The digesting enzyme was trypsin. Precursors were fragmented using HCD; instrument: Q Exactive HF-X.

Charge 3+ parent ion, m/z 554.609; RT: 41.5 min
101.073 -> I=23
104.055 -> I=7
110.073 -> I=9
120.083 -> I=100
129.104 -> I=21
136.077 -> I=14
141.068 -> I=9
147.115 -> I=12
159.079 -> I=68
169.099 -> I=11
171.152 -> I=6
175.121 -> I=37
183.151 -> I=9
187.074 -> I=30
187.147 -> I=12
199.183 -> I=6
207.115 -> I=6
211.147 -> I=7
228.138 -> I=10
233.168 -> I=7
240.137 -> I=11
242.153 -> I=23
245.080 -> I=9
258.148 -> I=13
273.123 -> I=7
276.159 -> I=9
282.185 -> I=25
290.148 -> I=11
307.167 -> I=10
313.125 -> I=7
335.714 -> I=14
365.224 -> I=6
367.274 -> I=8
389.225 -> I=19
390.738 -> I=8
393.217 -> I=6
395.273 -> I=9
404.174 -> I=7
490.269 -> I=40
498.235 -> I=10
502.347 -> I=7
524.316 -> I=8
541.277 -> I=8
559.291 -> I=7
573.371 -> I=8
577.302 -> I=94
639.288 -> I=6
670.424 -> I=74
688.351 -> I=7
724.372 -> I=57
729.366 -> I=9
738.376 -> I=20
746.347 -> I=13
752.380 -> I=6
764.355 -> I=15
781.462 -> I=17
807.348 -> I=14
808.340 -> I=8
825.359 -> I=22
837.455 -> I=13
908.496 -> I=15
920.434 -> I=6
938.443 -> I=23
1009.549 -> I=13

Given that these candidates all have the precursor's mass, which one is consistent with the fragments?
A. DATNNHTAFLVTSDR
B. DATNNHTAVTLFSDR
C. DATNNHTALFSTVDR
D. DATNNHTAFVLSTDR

C = DATNNHTALFSTVDR.

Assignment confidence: very strong
Assigned peaks:
| m/z | ion |
|---|---|
| 175.121 | y_1 +R |
| 290.148 | y_2 +D |
| 490.269 | y_4 +TV |
| 577.302 | y_5 +S |
| 724.372 | y_6 +F |
| 837.455 | y_7 +L |
| 908.496 | y_8 +A |
| 1009.549 | y_9 +T |
| 738.376 | y_13++ |
| 187.074 | b_2 +DA |
| 825.359 | b_8 |
| 938.443 | b_9 +L |
| 273.123 | y_2-NH3 |
| 559.291 | y_5-H2O |
| 729.366 | y_13-H2O++ |
| 807.348 | b_8-H2O |
| 808.340 | b_8-NH3 |
| 404.174 | b_8-H2O++ |
| 920.434 | b_9-H2O |
| 159.079 | a_2 |
| 110.073 | immonium H |
| 120.083 | immonium F |